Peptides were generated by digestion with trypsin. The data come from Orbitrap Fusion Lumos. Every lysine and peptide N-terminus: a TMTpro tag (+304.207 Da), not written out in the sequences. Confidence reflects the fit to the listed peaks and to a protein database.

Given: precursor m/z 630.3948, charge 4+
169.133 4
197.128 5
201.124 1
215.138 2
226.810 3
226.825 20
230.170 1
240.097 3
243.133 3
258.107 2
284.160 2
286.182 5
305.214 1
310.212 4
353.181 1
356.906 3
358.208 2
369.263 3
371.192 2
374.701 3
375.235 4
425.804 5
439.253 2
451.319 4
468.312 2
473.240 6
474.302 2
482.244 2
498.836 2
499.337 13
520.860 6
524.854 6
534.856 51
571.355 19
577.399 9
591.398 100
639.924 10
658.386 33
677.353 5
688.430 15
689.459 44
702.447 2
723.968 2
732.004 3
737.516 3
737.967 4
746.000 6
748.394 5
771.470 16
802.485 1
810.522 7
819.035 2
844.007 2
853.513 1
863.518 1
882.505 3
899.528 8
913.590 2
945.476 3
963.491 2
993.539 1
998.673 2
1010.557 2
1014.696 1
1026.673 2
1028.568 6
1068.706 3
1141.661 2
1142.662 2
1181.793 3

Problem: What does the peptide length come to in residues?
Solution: A total of 17 residues.

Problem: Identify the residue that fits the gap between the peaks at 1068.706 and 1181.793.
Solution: The gap equals 113.087 and corresponds to leucine or isoleucine (L/I), which has a residue mass of 113.084.

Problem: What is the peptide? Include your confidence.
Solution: KIFALPVIEQISPVLSR
P(correct): 0.99

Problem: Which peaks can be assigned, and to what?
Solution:
375.235  y3
474.302  y4
571.355  y5
286.182  y5^2+
658.386  y6
771.470  y7
899.528  y8
1028.568  y9
1141.661  y10
737.516  b1
369.263  b1^2+
425.804  b2^2+
499.337  b3^2+
1068.706  b4
534.856  b4^2+
1181.793  b5
591.398  b5^2+
639.924  b6^2+
689.459  b7^2+
746.000  b8^2+
810.522  b9^2+
358.208  y3-17
882.505  y8-17
1010.557  y9-18
169.133  int(PV-28)
197.128  int(PV)
201.124  int(IS)
215.138  int(IE-28)
240.097  int(EQ-18)
243.133  int(IE)
258.107  int(EQ)
284.160  int(SPV)
310.212  int(LPV)
353.181  int(IEQ-18)
371.192  int(IEQ)
439.253  int(PVIE)
305.214  whole tag
1142.662  y10 isotope